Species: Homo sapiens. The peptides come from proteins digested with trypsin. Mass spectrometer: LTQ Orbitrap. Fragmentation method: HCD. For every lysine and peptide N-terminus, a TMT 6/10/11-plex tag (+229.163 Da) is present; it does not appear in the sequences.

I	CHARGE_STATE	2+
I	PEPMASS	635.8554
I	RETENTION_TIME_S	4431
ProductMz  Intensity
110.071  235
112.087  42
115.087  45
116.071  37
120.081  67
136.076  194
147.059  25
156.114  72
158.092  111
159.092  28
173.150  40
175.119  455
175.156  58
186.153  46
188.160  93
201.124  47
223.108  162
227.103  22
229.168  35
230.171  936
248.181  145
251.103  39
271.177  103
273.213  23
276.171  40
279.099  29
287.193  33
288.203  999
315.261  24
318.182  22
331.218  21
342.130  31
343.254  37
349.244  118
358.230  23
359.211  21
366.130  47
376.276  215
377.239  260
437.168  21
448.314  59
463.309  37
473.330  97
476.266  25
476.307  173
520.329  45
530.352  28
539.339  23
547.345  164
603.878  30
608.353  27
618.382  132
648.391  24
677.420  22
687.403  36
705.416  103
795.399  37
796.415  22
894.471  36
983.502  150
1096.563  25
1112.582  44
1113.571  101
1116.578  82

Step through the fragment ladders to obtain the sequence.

Charge 2+ and m/z 635.8554 put the neutral mass of the precursor at 1269.696 Da.

The y ladder begins at 19.018 (water plus a proton) and is read from the C-terminus:
y1 175.119: +156.101 = R
y2 288.203: +113.084 = L/I
y? 795.399: +507.196 = an open gap
y? 894.471: +99.072 = V
Interval from the last y ion to the full peptide (MH+): 376.23 = F with the terminal +229.16

In the b series, reading runs from the N-terminus and begins at a proton (1.007):
b1 377.239: +376.232 = F with the terminal +229.16
b2 476.307: +99.068 = V
b3 547.345: +71.038 = A
b4 618.382: +71.037 = A
b5 705.416: +87.034 = S
b7 983.502: +278.086 = a gap consistent with D + Y, or M + M(+15.99)
Last b -> MH+ - H2O (whole peptide): 269.19 = a gap consistent with L/I + R

From these steps alone: FVAAS[278.086 Da]LR. Mass does not tell L from I, so L stands for either.

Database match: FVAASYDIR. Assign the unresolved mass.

278.086 Da is YD, whose residues add up to 278.090.
Whole peptide: calculated 1269.692 Da, measured 1269.696.

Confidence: almost certain
Identified fragments:
ion	m/z
immonium R-17	112.087
immonium F	120.081
immonium Y	136.076
y1-17	158.092
y1	175.119
internal-SY-28	223.108
tag ion	230.171
internal-SY	251.103
y2-17	271.177
internal-YD	279.099
y2	288.203
a1	349.244
internal-SYD	366.130
b1	377.239
internal-ASYD	437.168
a2	448.314
b2	476.307
b3	547.345
b4	618.382
a5	677.420
b5-18	687.403
b5	705.416
y7	795.399
y8	894.471
b7	983.502